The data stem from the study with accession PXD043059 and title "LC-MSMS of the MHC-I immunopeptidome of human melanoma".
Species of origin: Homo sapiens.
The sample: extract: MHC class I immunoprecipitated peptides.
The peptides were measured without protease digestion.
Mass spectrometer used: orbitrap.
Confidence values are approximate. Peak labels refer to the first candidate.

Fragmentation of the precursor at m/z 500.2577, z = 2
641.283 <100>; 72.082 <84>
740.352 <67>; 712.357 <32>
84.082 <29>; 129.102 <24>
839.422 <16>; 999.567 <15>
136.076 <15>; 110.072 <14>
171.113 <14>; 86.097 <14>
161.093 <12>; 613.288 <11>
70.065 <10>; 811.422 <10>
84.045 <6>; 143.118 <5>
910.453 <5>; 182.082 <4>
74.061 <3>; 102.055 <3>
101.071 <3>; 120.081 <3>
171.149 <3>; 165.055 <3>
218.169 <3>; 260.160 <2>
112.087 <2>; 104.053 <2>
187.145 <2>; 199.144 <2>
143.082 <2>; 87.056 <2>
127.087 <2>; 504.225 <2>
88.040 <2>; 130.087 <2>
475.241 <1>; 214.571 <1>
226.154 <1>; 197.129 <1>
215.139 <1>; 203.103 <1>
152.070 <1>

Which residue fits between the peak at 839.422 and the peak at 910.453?
Subtraction gives 71.031, which matches the residue mass of alanine (A) (71.037).

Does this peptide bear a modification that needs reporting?
No, none to report.

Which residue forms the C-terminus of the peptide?
Alanine, i.e. A.

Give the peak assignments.
161.09 = y2 +AA, 260.16 = y3 +V, 504.23 = b4, 641.28 = b5 +H, 740.35 = b6 +V, 839.42 = b7 +V, 910.45 = b8 +A, 143.08 = y2-H2O, 613.29 = a5, 712.36 = a6, 811.42 = a7, 143.12 = int VA-CO, 171.11 = int VA, 171.15 = int VV-CO, 199.14 = int VV, 72.08 = V immonium, 84.05 = E-H2O immonium, 102.06 = E immonium, 104.05 = M immonium, 110.07 = H immonium, 112.09 = R-NH3 immonium

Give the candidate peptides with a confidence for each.
SMREHVVAA
P(correct): 99%
Alternative assignments: none found

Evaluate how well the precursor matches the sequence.
Theory gives m/z 500.2557; the error is then +4.1 ppm.

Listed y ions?
y2 and y3.